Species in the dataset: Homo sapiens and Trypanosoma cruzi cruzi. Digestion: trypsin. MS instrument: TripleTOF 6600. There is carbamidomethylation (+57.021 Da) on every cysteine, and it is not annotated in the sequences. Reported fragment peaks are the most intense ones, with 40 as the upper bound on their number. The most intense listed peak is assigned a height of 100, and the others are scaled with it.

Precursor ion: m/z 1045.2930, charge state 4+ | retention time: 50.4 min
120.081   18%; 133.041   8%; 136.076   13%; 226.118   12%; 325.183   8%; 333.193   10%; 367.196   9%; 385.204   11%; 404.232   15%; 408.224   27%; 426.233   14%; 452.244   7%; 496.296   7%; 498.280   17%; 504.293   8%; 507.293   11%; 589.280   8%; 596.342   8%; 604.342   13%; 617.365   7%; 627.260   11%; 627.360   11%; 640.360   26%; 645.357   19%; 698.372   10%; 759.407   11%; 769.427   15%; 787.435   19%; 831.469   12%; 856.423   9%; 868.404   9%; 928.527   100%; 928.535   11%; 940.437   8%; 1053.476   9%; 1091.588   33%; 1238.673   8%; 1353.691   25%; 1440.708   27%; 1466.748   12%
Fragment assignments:
  333.19 y2 +WK
  404.23 y3 +A
  604.34 y5 +TV
  831.47 y8 +GAV
  928.53 y9 +P
  1091.59 y10 +Y
  1238.67 y11 +F
  1353.69 y12 +D
  1440.71 y13 +S
  426.23 b5
  640.36 b7 +TL
  787.44 b8 +F
  408.22 b5-H2O
  769.43 b8-H2O
  226.12 int. PGA
  627.26 int. PPSSEE
  645.36 int. PSVTLF
  120.08 immonium F
  136.08 immonium Y
Proposed peptide: AAPSVTLFPPSSEELQANKATLVCLISDFYPGAVTVAWK
Match confidence: high
Mods: only the fixed ones
Monoisotopic mass: 4177.1446 Da
Intensity explained: 68%
Bond coverage: 12 of 38
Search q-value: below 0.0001
Precursor neutral mass: 4177.143 Da
Residues the ladder does not order: A1-V5, T6-L7, P9-I26, G32-V34, T35-V36, W38-K39